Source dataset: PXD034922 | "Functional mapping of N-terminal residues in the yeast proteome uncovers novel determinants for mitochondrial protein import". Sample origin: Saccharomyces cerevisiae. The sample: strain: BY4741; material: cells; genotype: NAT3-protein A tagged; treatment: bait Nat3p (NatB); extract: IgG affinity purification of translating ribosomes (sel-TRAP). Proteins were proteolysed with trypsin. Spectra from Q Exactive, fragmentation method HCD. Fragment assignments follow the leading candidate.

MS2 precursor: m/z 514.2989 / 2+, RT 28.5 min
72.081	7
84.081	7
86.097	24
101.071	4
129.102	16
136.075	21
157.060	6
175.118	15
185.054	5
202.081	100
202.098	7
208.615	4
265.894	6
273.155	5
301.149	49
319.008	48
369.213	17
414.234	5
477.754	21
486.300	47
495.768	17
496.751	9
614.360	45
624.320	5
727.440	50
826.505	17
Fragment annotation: 175.118 (y1 +R); 486.300 (y4 +PTI); 614.360 (y5 +Q); 727.440 (y6 +I); 826.505 (y7 +V); 202.081 (b2 +SN); 301.149 (b3 +V); 414.234 (b4 +I); 185.054 (b2-NH3); 273.155 (a3); 72.081 (imm(V)); 86.097 (imm(L/I)); 101.071 (imm(Q))
Best match: SNVIQPTIR
Estimated confidence: confident
Elemental formula: C44H78N14O14
Calculated monoisotopic mass: 1026.5822 Da
Mass error: +1.0 ppm
Explained intensity: 67%
Protein match: Protein AIR2 (AIR2, Q12476)
Protein positions: 266-274
Organism: Saccharomyces cerevisiae
Measured neutral mass: 1026.583 Da